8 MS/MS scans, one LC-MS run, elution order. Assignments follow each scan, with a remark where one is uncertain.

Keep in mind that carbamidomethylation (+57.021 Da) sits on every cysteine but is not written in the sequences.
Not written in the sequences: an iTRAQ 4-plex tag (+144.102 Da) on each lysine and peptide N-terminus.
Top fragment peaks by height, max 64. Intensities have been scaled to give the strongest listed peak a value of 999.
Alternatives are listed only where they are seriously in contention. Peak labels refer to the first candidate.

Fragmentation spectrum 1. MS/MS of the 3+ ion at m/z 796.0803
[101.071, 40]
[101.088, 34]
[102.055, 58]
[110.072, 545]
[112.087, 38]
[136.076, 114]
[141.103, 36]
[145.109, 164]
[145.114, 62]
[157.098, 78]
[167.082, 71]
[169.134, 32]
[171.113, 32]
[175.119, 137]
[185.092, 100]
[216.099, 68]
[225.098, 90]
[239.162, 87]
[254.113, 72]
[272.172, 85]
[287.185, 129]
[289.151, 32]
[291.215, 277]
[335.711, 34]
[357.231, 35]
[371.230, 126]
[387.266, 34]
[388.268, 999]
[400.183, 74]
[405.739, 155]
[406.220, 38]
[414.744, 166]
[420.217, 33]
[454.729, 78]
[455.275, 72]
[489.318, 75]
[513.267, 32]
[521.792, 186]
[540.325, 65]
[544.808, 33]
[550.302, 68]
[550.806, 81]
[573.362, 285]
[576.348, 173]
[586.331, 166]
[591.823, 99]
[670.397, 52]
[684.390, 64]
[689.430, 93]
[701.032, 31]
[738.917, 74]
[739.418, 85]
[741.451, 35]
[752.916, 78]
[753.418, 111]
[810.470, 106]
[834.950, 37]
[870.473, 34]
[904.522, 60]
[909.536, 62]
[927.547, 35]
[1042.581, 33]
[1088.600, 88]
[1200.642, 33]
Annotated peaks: y(2)+ at 388.268, b(3)-H3PO4+ at 573.362, y(1)+ at 291.215, b(8)-H3PO4++ at 521.792, y(4)+ at 576.348, y(10)-H2O++ at 586.331, b(6)-H3PO4++ at 414.744, tag ion at 145.109, b(3)-H3PO4++ at 287.185, b(5)-H3PO4++ at 371.230, internal-PS at 185.092, y(5)+ at 689.430, y(9)+ at 1088.600, b(9)-H3PO4++ M+1 at 550.806, b(6)-H2O++ at 454.729, internal-PS-CO at 157.098, y(3)+ at 489.318, internal-PSSQ at 400.183, internal-PS-H2O at 167.082, b(9)-H3PO4++ at 550.302, internal-SQ at 216.099, y(7)+ at 904.522, Q immonium at 101.071, b(7)-H3PO4+ at 927.547, b(5)-H3PO4+ at 741.451, b(4)-H3PO4++ at 335.711, b(5)++ at 420.217, y(9)++ at 544.808, b(10)-H3PO4+ at 1200.642, b(8)-H3PO4+ at 1042.581, b(7)++ at 513.267
Putative peptide: SKS(ph)PASVN(deam)GTPSSQLSTPK
Probability correct: 0.90

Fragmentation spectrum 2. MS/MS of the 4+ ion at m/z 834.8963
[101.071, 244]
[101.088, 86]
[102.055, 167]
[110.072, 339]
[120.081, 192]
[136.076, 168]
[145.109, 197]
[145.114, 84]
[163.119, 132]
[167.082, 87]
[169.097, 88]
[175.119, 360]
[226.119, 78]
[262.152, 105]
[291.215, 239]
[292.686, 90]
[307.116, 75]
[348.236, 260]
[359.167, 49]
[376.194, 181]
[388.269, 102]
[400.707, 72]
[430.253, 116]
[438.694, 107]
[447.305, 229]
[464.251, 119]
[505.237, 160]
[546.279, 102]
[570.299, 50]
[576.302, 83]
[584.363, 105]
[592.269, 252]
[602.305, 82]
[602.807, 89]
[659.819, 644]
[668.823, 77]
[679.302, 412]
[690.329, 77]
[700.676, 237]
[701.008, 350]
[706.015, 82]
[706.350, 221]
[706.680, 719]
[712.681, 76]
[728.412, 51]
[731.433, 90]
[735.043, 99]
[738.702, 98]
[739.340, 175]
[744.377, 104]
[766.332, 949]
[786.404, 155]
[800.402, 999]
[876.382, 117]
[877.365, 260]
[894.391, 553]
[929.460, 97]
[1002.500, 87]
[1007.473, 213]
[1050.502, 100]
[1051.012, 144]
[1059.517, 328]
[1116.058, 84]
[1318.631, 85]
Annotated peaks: b(6)+ at 800.402, y(7)+ at 766.332, y(8)+ at 894.391, y(6)+ at 679.302, y(1)+ at 175.119, H immonium at 110.072, b(15)-H3PO4++ at 1059.517, y(8)-NH3+ at 877.365, y(5)+ at 592.269, Q immonium at 101.071, y(9)+ at 1007.473, tag ion at 145.109, F immonium at 120.081, y(3)+ at 376.194, b(15)+++ at 739.340, Y immonium at 136.076, E immonium at 102.055, y(4)+ at 505.237, y(8)-H2O+ at 876.382, b(2)+ at 430.253, y(8)-H2O++ at 438.694, y(2)+ at 262.152, b(16)-H3PO4++ at 1116.058, b(6)++ at 400.707, y(3)-NH3+ at 359.167
Putative peptide: Q(deam)RPSADHRKS(ph)YEFEDLLQSSSENSR with an M+1 precursor
Probability correct: 0.90

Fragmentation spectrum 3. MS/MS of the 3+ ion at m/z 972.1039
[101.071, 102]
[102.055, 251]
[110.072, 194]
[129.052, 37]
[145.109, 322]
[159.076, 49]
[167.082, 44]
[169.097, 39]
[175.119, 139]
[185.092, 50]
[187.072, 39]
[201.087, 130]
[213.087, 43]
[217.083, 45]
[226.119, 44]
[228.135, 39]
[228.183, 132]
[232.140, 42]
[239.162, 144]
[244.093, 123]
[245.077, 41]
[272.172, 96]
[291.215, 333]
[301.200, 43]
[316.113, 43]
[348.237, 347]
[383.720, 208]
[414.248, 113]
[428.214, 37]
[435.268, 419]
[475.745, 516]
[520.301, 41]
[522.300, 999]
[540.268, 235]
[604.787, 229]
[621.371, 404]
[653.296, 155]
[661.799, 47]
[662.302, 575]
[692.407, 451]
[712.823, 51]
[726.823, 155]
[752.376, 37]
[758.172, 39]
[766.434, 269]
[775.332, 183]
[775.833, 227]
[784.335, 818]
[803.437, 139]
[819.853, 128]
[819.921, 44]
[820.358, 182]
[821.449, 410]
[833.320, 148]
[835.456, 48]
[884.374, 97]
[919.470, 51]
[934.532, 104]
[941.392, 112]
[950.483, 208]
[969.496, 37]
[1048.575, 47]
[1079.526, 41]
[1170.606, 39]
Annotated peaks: y(4)+ at 522.300, b(11)-H3PO4++ at 784.335, b(9)-H3PO4++ at 662.302, b(6)-H3PO4++ at 475.745, y(6)+ at 692.407, y(3)+ at 435.268, y(7)+ at 821.449, y(5)+ at 621.371, y(2)+ at 348.237, y(1)+ at 291.215, tag ion at 145.109, b(4)+ at 766.434, E immonium at 102.055, b(7)-H3PO4++ at 540.268, b(8)-H3PO4++ at 604.787, b(6)-H3PO4+ at 950.483, b(4)++ at 383.720, b(12)-H3PO4++ M+1 at 820.358, b(10)-H3PO4++ at 726.823, b(11)++ at 833.320, y(7)-H2O+ at 803.437, internal-AE at 201.087, b(12)-H3PO4++ at 819.853, internal-EN at 244.093, b(14)-H3PO4++ at 941.392, y(8)+ at 934.532, b(13)-H3PO4++ at 884.374, internal-DA-CO at 159.076, b(5)-H3PO4+ at 835.456, y(9)+ at 1048.575, internal-DE-CO at 217.083, internal-EDA at 316.113, b(1)+ at 232.140, internal-DE at 245.077, b(7)-H3PO4+ at 1079.526, internal-NL at 228.135, internal-DA at 187.072, internal-AENL at 428.214
Putative peptide: SKFDS(ph)DEEDEDAENLEAVSSGK with an M+1 precursor
Probability correct: 0.99

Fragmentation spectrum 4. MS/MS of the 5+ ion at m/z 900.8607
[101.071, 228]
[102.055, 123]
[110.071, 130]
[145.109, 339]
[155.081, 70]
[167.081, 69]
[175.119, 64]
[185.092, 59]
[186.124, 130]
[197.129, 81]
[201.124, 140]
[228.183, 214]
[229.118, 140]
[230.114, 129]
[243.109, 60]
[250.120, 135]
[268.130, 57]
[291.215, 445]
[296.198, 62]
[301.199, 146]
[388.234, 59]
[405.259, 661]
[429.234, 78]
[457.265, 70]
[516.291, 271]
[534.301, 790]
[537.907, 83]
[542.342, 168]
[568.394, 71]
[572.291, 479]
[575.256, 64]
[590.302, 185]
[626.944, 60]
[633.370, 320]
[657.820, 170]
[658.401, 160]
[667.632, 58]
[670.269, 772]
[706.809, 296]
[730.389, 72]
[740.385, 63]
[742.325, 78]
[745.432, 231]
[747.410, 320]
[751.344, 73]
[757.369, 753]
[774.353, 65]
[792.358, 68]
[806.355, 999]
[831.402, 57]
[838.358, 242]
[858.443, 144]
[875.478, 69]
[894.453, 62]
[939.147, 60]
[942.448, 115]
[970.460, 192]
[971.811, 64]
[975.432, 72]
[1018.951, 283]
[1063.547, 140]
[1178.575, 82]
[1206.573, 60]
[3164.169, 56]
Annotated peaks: b(14)++ at 806.355, y(3)+ at 534.301, b(4)+ at 670.269, b(14)-H3PO4++ at 757.369, y(2)+ at 405.259, b(4)-H3PO4+ at 572.291, y(1)+ at 291.215, tag ion at 145.109, y(4)+ at 633.370, y(5)+ at 747.410, b(12)++ at 706.809, b(19)-H2O++ at 1018.951, y(3)-H2O+ at 516.291, b(6)+ at 838.358, Q immonium at 101.071, b(12)-H3PO4++ at 657.820, y(6)-NH3+ at 858.443, internal-SL at 201.124, internal-LD at 229.118, y(8)+ at 1063.547, H immonium at 110.071, internal-TQ at 230.114, E immonium at 102.055, b(14)+++ at 537.907, y(9)+ at 1178.575, internal-PV at 197.129, y(6)-H2O++ at 429.234, b(13)++ at 742.325, y(5)-NH3+ at 730.389, b(18)-H2O++ at 975.432, internal-KPVV at 568.394, b(3)-H3PO4+ at 457.265, internal-PG at 155.081, y(6)+ at 875.478, internal-PS-H2O at 167.081, internal-PGPHAD at 575.256, b(6)-H3PO4+ at 740.385, internal-PVV at 296.198, b(8)-H3PO4+ at 894.453, internal-QN at 243.109, y(2)-NH3+ at 388.234, internal-PS at 185.092
Putative peptide: RSS(ph)DPAPGPHADAQPSTASLSGQSLKPVVLDSTQNVENK with an M+2 precursor
Probability correct: 0.45
Runners-up: RS(ph)SDPAPGPHADAQPSTASLSGQSLKPVVLDSTQNVENK with an M+2 precursor (0.40)

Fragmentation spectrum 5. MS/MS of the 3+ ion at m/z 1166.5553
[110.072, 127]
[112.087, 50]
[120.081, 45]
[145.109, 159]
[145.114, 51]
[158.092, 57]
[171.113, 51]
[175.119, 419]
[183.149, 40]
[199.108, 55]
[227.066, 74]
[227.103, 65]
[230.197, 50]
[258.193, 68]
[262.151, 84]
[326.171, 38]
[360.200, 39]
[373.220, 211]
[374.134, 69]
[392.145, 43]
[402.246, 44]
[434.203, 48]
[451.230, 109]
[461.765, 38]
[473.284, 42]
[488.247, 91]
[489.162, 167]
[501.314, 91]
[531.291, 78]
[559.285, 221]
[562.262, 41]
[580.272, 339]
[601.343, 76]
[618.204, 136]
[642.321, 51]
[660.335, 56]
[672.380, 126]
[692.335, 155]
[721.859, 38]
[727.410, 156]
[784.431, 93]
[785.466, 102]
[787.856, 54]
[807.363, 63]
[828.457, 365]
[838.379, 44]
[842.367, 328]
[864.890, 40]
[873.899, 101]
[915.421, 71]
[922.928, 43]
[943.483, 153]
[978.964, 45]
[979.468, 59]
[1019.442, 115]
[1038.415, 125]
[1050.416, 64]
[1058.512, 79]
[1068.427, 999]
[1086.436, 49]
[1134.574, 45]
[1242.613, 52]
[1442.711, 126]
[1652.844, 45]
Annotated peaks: y(1)+ at 175.119, y(7)+ at 828.457, b(4)+ at 559.285, b(2)+ at 373.220, tag ion at 145.109, y(6)+ at 727.410, y(8)+ at 943.483, y(13)+ at 1442.711, b(18)-NH3++ at 1019.442, b(16)-H3PO4++ at 873.899, y(4)+ at 501.314, y(9)+ at 1058.512, a(4)+ at 531.291, b(8)-H3PO4+ at 915.421, b(1)+ at 258.193, b(18)-H3PO4++ M+1 at 979.468, y(1)-NH3+ at 158.092, b(5)+ at 660.335, b(14)-H3PO4++ at 787.856, y(23)++ at 1242.613, b(5)-H2O+ at 642.321, a(1)+ at 230.197, R-NH3 immonium at 112.087, b(18)-H3PO4++ at 978.964, y(21)++ at 1134.574, y(15)+ at 1652.844, y(3)+ at 402.246, b(15)-H3PO4++ at 838.379, internal-PEV at 326.171, y(13)++ at 721.859
Putative peptide: LDGETAS(ph)DSESRAETAPLPTSVDDTPEVLNR with an M+1 precursor
Probability correct: 0.90
Runners-up: LDGET(ph)ASDSESRAETAPLPTSVDDTPEVLNR with an M+1 precursor (0.05)

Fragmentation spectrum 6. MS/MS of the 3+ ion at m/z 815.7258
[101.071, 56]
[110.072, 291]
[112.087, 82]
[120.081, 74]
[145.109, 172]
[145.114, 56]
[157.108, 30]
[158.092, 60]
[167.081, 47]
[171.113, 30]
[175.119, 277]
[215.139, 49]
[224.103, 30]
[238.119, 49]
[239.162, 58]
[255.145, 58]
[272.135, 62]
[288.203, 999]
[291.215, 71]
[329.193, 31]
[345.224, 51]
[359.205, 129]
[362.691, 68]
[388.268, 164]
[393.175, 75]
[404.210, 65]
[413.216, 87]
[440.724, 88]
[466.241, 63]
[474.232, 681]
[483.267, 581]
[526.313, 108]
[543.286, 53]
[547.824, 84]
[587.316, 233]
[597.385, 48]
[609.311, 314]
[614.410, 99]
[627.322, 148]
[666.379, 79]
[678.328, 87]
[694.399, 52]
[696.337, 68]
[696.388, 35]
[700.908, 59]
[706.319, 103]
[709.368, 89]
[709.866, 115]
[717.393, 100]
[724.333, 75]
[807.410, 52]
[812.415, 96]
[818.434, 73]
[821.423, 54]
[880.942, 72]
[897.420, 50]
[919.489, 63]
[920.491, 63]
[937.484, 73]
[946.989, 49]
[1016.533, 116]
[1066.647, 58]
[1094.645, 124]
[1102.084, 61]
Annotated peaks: b(3)+ at 474.232, y(5)+ at 483.267, y(7)-H3PO4+ at 609.311, H immonium at 110.072, y(1)+ at 175.119, b(4)+ at 587.316, tag ion at 145.109, b(2)+ at 359.205, y(16)-H3PO4++ at 812.415, y(9)-H3PO4++ at 440.724, b(6)++ at 413.216, R-NH3 immonium at 112.087, y(8)-H3PO4+ at 724.333, F immonium at 120.081, y(18)-H3PO4++ at 937.484, y(17)-H3PO4++ at 880.942, b(5)++ at 362.691, b(6)-H2O++ at 404.210, b(7)-H2O+ at 920.491, y(5)-NH3+ at 466.241, internal-DR at 272.135, y(1)-NH3+ at 158.092, y(2)-NH3+ at 255.145, b(8)++ at 543.286, b(6)-H2O+ at 807.410, internal-TL at 215.139, y(3)+ at 329.193, y(1)-H2O+ at 157.108, internal-VA at 171.113
Putative peptide: VDDLHTLFPVADRN(deam)GS(ph)PGGPR
Probability correct: 0.90

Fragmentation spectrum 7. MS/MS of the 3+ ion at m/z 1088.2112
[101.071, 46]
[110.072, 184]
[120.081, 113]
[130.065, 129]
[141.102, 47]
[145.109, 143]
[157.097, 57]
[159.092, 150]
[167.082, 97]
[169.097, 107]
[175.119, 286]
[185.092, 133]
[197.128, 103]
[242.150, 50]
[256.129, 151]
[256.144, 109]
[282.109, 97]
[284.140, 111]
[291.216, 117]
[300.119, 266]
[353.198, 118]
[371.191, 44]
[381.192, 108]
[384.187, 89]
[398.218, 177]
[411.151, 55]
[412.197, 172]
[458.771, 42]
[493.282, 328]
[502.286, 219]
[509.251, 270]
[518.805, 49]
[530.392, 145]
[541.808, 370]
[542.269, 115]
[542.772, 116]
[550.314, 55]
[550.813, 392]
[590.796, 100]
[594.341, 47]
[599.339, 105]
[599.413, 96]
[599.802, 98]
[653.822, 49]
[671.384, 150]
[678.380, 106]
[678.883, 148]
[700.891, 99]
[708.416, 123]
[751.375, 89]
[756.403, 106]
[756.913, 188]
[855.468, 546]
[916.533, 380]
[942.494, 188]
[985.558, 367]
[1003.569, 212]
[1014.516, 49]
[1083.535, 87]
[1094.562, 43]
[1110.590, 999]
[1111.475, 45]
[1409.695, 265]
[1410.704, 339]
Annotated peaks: y(11)+ at 1110.590, y(8)+ at 855.468, b(8)-H3PO4++ at 550.813, b(6)-H3PO4+ at 916.533, y(14)+ M+1 at 1410.704, y(1)+ at 175.119, internal-PPWQ at 509.251, internal-DSP at 300.119, y(14)+ at 1409.695, b(7)-H3PO4++ at 502.286, b(7)-H3PO4+ at 1003.569, y(9)+ at 942.494, internal-PWQ at 412.197, internal-PAS at 256.129, y(6)+ at 671.384, W immonium at 159.092, b(2)+ at 530.392, tag ion at 145.109, internal-SP at 185.092, b(7)-H2O++ M+1 at 542.772, b(7)-H2O++ at 542.269, internal-PW at 284.140, internal-PW-CO at 256.144, internal-PPW at 381.192, internal-PA at 169.097, b(11)-H3PO4++ at 756.403, b(9)-H3PO4++ at 599.339, b(8)-H2O++ at 590.796, b(8)++ at 599.802, internal-DSP-H2O at 282.109, internal-SP-H2O at 167.082, b(3)-H3PO4+ at 599.413, internal-PPWQLE at 751.375, internal-PSQA at 384.187, b(7)-H2O+ at 1083.535, internal-SP-CO at 157.097, internal-QL at 242.150, b(6)+ at 1014.516, internal-PA-CO at 141.102, Q immonium at 101.071, internal-QLE at 371.191, b(6)-H3PO4++ at 458.771
Putative peptide: LKS(ph)TTDSPPWQLEPSDPASPSPSQALR with an M+2 precursor
Probability correct: 0.60
Runners-up: LKST(ph)TDSPPWQLEPSDPASPSPSQALR with an M+2 precursor (0.20); LKSTT(ph)DSPPWQLEPSDPASPSPSQALR with an M+2 precursor (0.15)

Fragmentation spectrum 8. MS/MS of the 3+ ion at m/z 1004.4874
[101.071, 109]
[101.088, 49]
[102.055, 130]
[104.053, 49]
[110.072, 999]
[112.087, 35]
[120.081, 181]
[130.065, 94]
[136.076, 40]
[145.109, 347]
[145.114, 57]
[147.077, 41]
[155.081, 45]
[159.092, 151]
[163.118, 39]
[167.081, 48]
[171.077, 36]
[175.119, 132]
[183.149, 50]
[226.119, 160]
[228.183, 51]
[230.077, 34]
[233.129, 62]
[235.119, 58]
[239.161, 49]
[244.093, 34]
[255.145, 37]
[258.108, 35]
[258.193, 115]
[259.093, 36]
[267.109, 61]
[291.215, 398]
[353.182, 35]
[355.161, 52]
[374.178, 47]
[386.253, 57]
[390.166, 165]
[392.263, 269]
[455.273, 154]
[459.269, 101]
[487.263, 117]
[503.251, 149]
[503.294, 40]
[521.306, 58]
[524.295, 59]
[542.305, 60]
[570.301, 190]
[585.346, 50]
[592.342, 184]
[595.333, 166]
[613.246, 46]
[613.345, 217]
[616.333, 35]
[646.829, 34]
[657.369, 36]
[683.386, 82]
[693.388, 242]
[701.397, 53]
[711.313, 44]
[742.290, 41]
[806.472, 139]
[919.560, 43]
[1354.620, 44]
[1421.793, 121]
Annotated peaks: H immonium at 110.072, y(1)+ at 291.215, tag ion at 145.109, y(2)+ at 392.263, y(5)+ at 693.388, b(5)-H3PO4+ at 613.345, y(4)+ at 592.342, internal-PYE at 390.166, internal-PQ at 226.119, b(3)-H3PO4+ at 455.273, internal-PYEL at 503.251, y(6)+ at 806.472, E immonium at 102.055, y(11)+ at 1421.793, b(1)+ at 258.193, Q immonium at 101.071, internal-EH at 267.109, b(4)-H3PO4+ at 542.305, internal-HP at 235.119, y(3)+ at 521.306, b(2)+ at 386.253, internal-PQE at 355.161, internal-PQEEE at 613.246, b(11)-H3PO4+ at 1354.620, b(5)+ at 711.313, y(7)+ at 919.560, internal-PQEEEE at 742.290, Y immonium at 136.076, y(3)-H2O+ at 503.294, internal-EE at 259.093, internal-PYELL at 616.333, internal-QE at 258.108
Putative peptide: IQS(ph)SAPQEEEEHPYELLLTAETK with an M+1 precursor
Probability correct: 0.80
Runners-up: IQSS(ph)APQEEEEHPYELLLTAETK with an M+1 precursor (0.20)

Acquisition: Taxonomy: Mus musculus. The protease here was trypsin. Spectra from Q Exactive.